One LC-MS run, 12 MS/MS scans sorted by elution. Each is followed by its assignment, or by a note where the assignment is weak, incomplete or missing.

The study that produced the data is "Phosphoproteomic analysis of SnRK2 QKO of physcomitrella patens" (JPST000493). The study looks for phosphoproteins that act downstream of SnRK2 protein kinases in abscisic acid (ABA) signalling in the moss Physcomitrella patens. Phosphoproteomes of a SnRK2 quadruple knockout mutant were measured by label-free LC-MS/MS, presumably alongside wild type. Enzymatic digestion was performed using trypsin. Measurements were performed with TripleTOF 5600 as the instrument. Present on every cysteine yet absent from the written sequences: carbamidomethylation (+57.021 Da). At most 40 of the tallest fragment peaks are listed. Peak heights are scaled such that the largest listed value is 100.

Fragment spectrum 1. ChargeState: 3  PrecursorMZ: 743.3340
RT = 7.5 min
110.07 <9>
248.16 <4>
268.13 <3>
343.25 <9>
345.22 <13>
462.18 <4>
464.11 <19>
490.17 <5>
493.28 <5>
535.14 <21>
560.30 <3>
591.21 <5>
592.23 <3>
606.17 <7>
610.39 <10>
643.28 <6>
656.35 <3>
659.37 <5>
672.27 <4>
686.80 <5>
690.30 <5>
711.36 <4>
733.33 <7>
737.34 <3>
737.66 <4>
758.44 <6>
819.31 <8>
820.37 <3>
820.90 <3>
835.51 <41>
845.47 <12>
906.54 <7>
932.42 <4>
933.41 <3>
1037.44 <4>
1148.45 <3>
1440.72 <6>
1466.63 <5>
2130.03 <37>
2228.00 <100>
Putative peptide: (pyro)-QDGS(ph)HTVEISEHSVVSQPTK
How sure: 0.80
Close rivals: (pyro)-QDGSHT(ph)VEISEHSVVSQPTK (0.15)
What each peak is (best match):
ion	m/z
imm. H	110.07
y2	248.16
y3	345.22
b5-H3PO4	490.17
y5	560.30
b6-H3PO4	591.21
b12-H3PO4 2+	643.28
y12 2+	656.35
y6	659.37
b13-H3PO4 2+	686.80
b7-H3PO4	690.30
precursor-H2O 3+	737.34
precursor-NH3 3+	737.66
y7	758.44
b8-H3PO4	819.31
y8	845.47
b9-H3PO4	932.42
b17-H2O 2+	933.41
y13	1440.72

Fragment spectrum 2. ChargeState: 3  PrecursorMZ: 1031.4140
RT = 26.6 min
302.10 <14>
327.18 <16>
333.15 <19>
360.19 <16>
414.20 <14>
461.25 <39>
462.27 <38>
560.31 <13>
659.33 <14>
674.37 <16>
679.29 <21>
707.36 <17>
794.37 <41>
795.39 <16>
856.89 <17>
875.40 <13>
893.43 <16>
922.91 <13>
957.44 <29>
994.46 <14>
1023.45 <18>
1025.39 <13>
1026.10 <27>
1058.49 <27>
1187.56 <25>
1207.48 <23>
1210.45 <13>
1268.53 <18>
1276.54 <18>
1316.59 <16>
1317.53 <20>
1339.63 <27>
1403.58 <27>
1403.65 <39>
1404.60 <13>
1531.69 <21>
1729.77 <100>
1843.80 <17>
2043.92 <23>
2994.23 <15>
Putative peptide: LTDEGYGGLSAGHS(ph)DM(ox)EDEENDGVELEK
How sure: 0.30
Close rivals: LTDEGYGGLS(ph)AGHSDM(ox)EDEENDGVELEK (0.30)
What each peak is (best match):
ion	m/z
y6	674.37
b6	679.29
precursor-H2O 3+	1025.39
y22 2+	1207.48
y24-H3PO4 2+	1268.53
y11	1276.54
y24 2+	1317.53
Another precursor seems to contribute: AFNPTQSEETYSM(ox)VTANR/2 at m/z 1031.46, with y3 360.19, y8 957.44, y9 1058.49, y16 1843.80

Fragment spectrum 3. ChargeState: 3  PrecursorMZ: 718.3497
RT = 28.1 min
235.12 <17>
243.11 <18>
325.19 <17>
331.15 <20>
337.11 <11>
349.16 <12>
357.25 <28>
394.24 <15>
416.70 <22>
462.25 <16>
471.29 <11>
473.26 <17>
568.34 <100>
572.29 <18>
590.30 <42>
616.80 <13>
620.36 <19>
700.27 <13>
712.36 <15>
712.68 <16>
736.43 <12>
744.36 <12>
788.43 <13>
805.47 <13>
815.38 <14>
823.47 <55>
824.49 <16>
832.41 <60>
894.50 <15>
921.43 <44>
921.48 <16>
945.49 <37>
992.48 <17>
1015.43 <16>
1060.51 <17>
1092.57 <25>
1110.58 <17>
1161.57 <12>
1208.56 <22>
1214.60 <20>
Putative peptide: HPNLQNQIDTASS(ph)VPNPIK
How sure: 0.95
Elemental formula: C89H146N27O33P
Precursor error: -1.9 ppm
Explained intensity: 80%
What each peak is:
ion	m/z
b2	235.12
internal-PNL	325.19
b3-H2O	331.15
b3	349.16
y3	357.25
b7 2+	416.70
b4	462.25
y4	471.29
b8 2+	473.26
y5	568.34
b5-H2O	572.29
b5	590.30
b11 2+	616.80
precursor-H2O 3+	712.36
precursor-NH3 3+	712.68
y7-H3PO4	736.43
b14-H3PO4 2+	744.36
b7-NH3	815.38
y8-H3PO4	823.47
b7	832.41
y9-H3PO4	894.50
y8	921.43
b8	945.49
y9	992.48
b9	1060.51
y11-H3PO4	1110.58
b10	1161.57
y11	1208.56
b11-H2O	1214.60

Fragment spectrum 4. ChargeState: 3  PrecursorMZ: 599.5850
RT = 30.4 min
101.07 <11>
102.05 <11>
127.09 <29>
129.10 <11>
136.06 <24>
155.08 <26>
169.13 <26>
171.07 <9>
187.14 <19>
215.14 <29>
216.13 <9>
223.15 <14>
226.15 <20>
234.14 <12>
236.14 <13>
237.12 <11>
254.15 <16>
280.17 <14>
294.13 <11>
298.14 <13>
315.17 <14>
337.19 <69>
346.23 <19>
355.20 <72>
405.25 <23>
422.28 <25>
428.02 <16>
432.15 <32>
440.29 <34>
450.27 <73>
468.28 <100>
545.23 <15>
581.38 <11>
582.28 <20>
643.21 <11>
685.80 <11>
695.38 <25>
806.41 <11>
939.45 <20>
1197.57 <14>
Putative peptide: S(ph)M(ox)SQLSQDEINSFSK
How sure: 0.70
Close rivals: SM(ox)S(ph)QLSQDEINSFSK (0.20)
What each peak is (best match):
ion	m/z
imm. Q	101.07
imm. E	102.05
y1-H2O	129.10
y2	234.14
b4-H3PO4	432.15
b5-H3PO4	545.23
y5	582.28
b5	643.21
y6	695.38
y7-H2O	806.41
y8	939.45

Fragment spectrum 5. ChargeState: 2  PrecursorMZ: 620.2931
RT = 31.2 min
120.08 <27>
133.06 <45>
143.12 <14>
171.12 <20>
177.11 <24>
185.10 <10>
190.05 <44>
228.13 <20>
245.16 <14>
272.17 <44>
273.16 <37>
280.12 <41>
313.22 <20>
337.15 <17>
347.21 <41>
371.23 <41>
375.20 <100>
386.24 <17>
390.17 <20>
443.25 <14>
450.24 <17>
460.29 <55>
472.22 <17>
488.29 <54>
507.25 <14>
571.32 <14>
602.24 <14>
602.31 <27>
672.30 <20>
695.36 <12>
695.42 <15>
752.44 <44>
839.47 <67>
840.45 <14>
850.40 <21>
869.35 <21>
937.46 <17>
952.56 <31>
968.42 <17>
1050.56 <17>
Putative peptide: (ac)-M(ox)ISGGS(ph)VVVPR
How sure: 0.99
Elemental formula: C49H87N14O19PS
Precursor error: -1.1 ppm
Explained intensity: 37%
What each peak is:
ion	m/z
b1	190.05
y2	272.17
y3	371.23
b3	390.17
precursor-H3PO4 2+	571.32
b7-H3PO4	672.30
y7-H3PO4	695.42
y8-H3PO4	752.44
y9-H3PO4	839.47
b8	869.35
y9	937.46
y10-H3PO4	952.56
b9	968.42
y10	1050.56

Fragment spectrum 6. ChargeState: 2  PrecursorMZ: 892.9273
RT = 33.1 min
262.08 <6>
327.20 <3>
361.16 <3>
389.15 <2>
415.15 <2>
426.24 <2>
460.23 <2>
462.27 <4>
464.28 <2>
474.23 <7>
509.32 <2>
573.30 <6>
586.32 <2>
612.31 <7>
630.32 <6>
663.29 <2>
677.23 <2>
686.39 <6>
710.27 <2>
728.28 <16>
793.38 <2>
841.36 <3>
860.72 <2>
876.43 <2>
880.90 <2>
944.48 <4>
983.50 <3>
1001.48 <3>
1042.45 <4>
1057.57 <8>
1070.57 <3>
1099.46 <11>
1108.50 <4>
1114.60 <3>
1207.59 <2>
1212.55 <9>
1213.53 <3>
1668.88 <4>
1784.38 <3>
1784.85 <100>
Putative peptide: LVNM(ox)VLGSNLPSETS(ph)K
How sure: 0.55
Close rivals: LVNM(ox)VLGSNLPSET(ph)SK (0.30); LVNM(ox)VLGSNLPS(ph)ETSK (0.15)
What each peak is (best match):
ion	m/z
b3	327.20
internal-VNM(ox)	361.16
y3	415.15
b4	474.23
b5	573.30
y6-H3PO4	630.32
b6	686.39
y6-H2O	710.27
y6	728.28
y7	841.36
b9	944.48
y10-H3PO4	1001.48
y9	1042.45
b10	1057.57
y10	1099.46
y11-H3PO4	1114.60
y11	1212.55
precursor	1784.85

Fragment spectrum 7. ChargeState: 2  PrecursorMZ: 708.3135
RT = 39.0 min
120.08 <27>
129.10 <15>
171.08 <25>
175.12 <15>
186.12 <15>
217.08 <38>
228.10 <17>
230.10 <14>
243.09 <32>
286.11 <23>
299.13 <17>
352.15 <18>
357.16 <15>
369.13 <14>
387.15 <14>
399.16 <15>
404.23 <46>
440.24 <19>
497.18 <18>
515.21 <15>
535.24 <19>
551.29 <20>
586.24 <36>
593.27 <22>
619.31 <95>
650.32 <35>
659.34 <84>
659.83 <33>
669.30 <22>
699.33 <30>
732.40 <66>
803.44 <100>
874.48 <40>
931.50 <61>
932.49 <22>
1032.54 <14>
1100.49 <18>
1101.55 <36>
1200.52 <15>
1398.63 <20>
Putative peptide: SES(ph)TGAALSQWAK
How sure: 0.98
Elemental formula: C57H91N16O24P
Precursor error: -0.4 ppm
Explained intensity: 60%
What each peak is:
ion	m/z
y1-H2O	129.10
b2	217.08
b3-H3PO4	286.11
b4-H3PO4	387.15
y3	404.23
b6-H3PO4	515.21
y11-H3PO4 2+	551.29
b7-H3PO4	586.24
y5	619.31
precursor-H3PO4 2+	659.34
b8-H3PO4	699.33
y6	732.40
y7	803.44
y8	874.48
y9	931.50
y10	1032.54
b11-H3PO4	1100.49

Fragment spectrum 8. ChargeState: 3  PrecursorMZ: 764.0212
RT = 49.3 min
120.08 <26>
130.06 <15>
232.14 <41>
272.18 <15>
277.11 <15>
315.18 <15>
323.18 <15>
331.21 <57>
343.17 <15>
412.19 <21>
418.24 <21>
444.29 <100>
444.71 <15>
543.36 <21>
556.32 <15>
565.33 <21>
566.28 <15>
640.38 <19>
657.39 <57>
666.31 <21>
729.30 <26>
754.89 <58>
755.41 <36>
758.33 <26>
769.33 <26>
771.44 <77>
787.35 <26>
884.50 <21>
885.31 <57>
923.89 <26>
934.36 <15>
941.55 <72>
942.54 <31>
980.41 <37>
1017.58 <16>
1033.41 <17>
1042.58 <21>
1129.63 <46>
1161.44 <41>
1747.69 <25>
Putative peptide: RGES(ph)SSSGGFESTGLNNVIVGR
How sure: 0.35
Close rivals: RGESS(ph)SSGGFESTGLNNVIVGR (0.20); RGESSS(ph)SGGFESTGLNNVIVGR (0.20); RGESSSS(ph)GGFESTGLNNVIVGR (0.20)
What each peak is (best match):
ion	m/z
imm. F	120.08
y2	232.14
a3	315.18
y3	331.21
b3	343.17
b4-H3PO4	412.19
y4	444.29
y5	543.36
y11-H2O 2+	556.32
y6-NH3	640.38
y6	657.39
y7	771.44
b9-H3PO4	787.35
b9	885.31
b18 2+	923.89
y9	941.55
b19 2+	980.41
y11	1129.63
b11	1161.44
b17	1747.69

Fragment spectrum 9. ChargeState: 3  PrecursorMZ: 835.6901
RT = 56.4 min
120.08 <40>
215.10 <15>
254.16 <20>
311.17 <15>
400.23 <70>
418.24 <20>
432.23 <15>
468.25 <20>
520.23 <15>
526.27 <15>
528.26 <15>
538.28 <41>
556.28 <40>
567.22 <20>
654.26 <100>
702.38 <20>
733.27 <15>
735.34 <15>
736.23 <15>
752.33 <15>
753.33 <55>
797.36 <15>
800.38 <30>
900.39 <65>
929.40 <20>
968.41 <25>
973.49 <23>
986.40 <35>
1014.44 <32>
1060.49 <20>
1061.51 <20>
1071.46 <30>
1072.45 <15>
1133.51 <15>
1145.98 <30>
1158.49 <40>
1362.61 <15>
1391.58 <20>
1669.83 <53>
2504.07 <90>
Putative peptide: DVPGVGSGTEDEGFSGGGFVSS(ph)PQR
How sure: 0.85
Elemental formula: C102H154N29O43P
Precursor error: -0.3 ppm
Explained intensity: 48%
What each peak is:
ion	m/z
imm. F	120.08
b2	215.10
internal-PGVG	311.17
y3	400.23
b5	468.25
y5-H3PO4	556.28
y5	654.26
y6	753.33
y7	900.39
y10-H3PO4	973.49
b11	1014.44
y10	1071.46
y23 2+	1145.98
y11	1158.49

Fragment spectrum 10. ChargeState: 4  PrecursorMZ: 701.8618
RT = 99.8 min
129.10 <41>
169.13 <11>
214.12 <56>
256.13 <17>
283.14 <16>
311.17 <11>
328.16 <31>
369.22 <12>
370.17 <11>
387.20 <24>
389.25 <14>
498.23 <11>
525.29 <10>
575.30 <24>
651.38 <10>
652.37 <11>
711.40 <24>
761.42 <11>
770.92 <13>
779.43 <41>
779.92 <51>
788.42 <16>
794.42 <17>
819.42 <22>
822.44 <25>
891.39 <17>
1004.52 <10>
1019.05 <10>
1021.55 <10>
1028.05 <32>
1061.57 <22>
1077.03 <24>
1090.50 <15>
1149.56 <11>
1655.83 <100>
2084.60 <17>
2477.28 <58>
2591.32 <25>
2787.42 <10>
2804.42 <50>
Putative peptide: GGVNPVKPGTNQPGTLQGGGT(ph)RYVGGKK
How sure: 0.70
Close rivals: GGVNPVKPGTNQPGT(ph)LQGGGTRYVGGKK (0.20)
What each peak is (best match):
ion	m/z
y1-H2O	129.10
b3	214.12
internal-PGT	256.13
internal-QPG	283.14
internal-VNP	311.17
b4	328.16
internal-PGTN	370.17
y11 3+	387.20
y4	389.25
internal-PGTNQ	498.23
b12 2+	575.30
y6	651.38
b7	652.37
y16-H3PO4 2+	779.43
y16-H2O 2+	819.42
b11-NH3	1004.52
b11	1021.55
y21-H3PO4 2+	1028.05
y11-H3PO4	1061.57
y21 2+	1077.03
y16	1655.83
y24	2477.28
y25	2591.32
precursor	2804.42

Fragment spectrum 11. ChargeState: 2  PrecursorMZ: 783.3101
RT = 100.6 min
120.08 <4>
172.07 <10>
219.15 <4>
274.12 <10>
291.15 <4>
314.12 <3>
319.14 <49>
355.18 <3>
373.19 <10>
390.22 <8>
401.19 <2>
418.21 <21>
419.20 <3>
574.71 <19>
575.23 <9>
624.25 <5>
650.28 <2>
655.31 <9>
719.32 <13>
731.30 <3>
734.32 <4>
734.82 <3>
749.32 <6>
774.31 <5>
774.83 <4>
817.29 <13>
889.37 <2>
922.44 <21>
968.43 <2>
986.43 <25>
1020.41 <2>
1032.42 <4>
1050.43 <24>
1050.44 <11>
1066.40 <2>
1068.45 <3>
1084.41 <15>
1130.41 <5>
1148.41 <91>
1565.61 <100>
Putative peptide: GNFVPSM(ox)PSM(ox)GS(ph)SR
How sure: 0.35
Close rivals: GNFVPSM(ox)PSM(ox)GSS(ph)R (0.35); GNFVPSM(ox)PS(ph)M(ox)GSSR (0.20)
What each peak is (best match):
ion	m/z
imm. F	120.08
b2	172.07
a3	291.15
b3	319.14
b4	418.21
y10 2+	574.71
y11 2+	624.25
y7-H3PO4	719.32
precursor-H3PO4 2+	734.32
b7	749.32
precursor-H2O 2+	774.31
y7	817.29
y10-H3PO4	1050.43
y10-CH4SO	1084.41
y10-H2O	1130.41
y10	1148.41
precursor	1565.61

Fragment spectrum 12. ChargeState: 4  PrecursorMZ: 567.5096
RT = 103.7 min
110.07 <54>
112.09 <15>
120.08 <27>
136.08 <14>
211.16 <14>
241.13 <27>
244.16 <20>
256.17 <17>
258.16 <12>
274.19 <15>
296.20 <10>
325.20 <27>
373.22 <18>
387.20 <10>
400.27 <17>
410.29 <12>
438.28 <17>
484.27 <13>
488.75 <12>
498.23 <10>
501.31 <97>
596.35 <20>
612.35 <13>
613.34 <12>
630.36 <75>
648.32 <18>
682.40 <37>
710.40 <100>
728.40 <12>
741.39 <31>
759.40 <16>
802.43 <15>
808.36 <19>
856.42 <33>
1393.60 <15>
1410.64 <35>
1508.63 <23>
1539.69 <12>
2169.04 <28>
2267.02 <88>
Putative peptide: RVS(ph)LTGNHEGFDDEETRPK
How sure: 0.95
Elemental formula: C91H144N29O37P
Precursor error: +3.4 ppm
Explained intensity: 79%
What each peak is:
ion	m/z
imm. H	110.07
imm. R-NH3	112.09
imm. F	120.08
y2	244.16
b2	256.17
internal-TR	258.16
b3-H3PO4	325.20
internal-ETR	387.20
y3	400.27
b4-H3PO4	438.28
b9-H3PO4 2+	488.75
y4	501.31
b6-H3PO4	596.35
y5-H2O	612.35
y5-NH3	613.34
y5	630.36
b12-H3PO4 2+	648.32
b7-H3PO4	710.40
y6-H2O	741.39
y6	759.40
b7	808.36
y7-H2O	856.42
b12	1393.60
b13-H3PO4	1410.64
b13	1508.63
b14-H3PO4	1539.69
precursor	2267.02